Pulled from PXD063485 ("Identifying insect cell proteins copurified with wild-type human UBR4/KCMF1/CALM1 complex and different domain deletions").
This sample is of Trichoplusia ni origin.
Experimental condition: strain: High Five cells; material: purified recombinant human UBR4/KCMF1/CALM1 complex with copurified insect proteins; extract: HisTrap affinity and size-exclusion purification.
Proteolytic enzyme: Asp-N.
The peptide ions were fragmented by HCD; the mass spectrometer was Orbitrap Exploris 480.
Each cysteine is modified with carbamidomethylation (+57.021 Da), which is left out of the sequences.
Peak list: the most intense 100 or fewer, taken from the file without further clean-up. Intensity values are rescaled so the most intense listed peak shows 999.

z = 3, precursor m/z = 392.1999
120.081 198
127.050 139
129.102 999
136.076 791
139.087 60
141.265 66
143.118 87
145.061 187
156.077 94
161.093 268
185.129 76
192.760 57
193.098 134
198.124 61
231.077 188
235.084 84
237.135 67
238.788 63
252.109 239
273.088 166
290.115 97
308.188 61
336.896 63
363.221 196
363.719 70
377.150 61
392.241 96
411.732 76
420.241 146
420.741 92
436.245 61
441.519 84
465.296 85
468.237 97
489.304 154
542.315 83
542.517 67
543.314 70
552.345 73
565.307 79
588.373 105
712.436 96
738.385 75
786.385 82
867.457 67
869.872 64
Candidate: DGYNHVSKIAA (near certain)
PTMs: none
Formula: C51H79N15O17
Error: +0.0 ppm
Matched intensity: 33%
Bonds covered: 5 of 10
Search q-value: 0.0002
Species: Trichoplusia ni
Residues the ladder does not order: D1-Y3, S7-I9
Fragment annotation: 161.093 y2, 489.304 y5, 588.373 y6, 363.221 y7^2, 420.241 y8^2, 411.732 y8-NH3^2, 145.061 a2, 136.076 immonium Y, 363.719 y7^2 13C, 420.741 y8^2 13C